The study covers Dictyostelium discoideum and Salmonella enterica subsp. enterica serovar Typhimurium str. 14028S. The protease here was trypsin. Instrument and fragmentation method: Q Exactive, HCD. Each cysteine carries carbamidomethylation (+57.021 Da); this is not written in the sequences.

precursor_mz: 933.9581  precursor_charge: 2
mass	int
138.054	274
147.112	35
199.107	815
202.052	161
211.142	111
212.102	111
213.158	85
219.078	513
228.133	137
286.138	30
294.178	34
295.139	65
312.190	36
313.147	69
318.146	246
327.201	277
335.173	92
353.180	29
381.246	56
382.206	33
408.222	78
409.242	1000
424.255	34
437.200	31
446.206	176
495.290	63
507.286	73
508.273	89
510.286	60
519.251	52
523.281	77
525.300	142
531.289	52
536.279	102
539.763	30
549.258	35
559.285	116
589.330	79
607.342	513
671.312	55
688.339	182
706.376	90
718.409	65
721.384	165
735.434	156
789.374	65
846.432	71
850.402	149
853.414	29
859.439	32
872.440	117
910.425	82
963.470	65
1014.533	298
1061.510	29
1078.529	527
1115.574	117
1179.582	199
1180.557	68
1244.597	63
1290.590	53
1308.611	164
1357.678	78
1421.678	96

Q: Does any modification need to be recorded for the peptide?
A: Yes, as follows: oxidation on M2 and oxidation on M11.

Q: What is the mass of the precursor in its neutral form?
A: 1865.902 Da [(m/z − 1.00728) × 2].

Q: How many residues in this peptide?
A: A total of 17 residues.

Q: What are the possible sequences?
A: AM[+15.9949]VQLETPAGM[+15.9949]GIQNFK
Est. probability: 0.99

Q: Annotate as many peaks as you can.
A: 147.11 is y1, 219.08 is b2, 294.18 is y2, 318.15 is b3, 382.21 is b4-CH4SO, 408.22 is y3, 446.21 is b4, 495.29 is b5-CH4SO, 519.25 is y4-NH3, 531.29 is a5, 536.28 is y4, 539.76 is y10 2+, 559.29 is b5, 671.31 is b6-NH3, 688.34 is b6, 706.38 is y6, 789.37 is b7, 853.41 is y7, 910.43 is y8, 1014.53 is y10-CH4SO, 1061.51 is y10-NH3, 1078.53 is y10, 1115.57 is y11-CH4SO, 1179.58 is y11, 1290.59 is y12-H2O, 1308.61 is y12, 1421.68 is y13

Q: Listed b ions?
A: b2, b3, b4, b5, b6 and b7.